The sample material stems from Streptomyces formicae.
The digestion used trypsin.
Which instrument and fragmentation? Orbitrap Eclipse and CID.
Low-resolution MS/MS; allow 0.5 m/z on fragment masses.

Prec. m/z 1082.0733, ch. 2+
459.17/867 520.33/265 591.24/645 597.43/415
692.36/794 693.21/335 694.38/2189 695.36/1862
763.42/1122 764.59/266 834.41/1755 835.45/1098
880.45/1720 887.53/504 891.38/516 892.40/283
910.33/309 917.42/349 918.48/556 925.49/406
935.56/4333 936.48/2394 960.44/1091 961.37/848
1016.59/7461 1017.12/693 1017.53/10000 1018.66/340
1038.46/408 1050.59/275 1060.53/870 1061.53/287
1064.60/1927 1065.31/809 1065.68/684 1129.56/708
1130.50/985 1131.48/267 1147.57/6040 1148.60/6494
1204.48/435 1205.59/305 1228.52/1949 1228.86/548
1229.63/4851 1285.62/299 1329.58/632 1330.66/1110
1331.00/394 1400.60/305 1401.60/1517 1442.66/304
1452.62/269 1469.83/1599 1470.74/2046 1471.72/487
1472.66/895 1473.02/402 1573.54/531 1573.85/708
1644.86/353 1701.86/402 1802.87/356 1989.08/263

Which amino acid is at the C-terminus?
Arginine, symbol R.

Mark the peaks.
597.43	y5
694.38	y6
1016.59	y10
1228.52	y12
1329.58	y13
1400.60	y14
520.33	b3
591.24	b4
692.36	b5
763.42	b6
834.41	b7
935.56	b8
1147.57	b10
1204.48	b11
1469.83	b14
1989.08	b19
917.42	b8-H2O
918.48	b8-NH3
1129.56	b10-H2O
693.21	b5 iso1
764.59	b6 iso1
835.45	b7 iso1
936.48	b8 iso1
1205.59	b11 iso1

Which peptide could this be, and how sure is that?
(+304.21)-GTGATAATPDGPPAPPPVER
Posterior probability: 99%
Other contenders: n/a

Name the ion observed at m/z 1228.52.
Peak m/z 1228.52 -> y12: the last 12 residues (PDGPPAPPPVER), charge 1+.

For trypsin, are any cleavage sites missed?
Missed cleavages: none.

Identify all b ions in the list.
b3, b4, b5, b6, b7, b8, b10, b11, b14 and b19.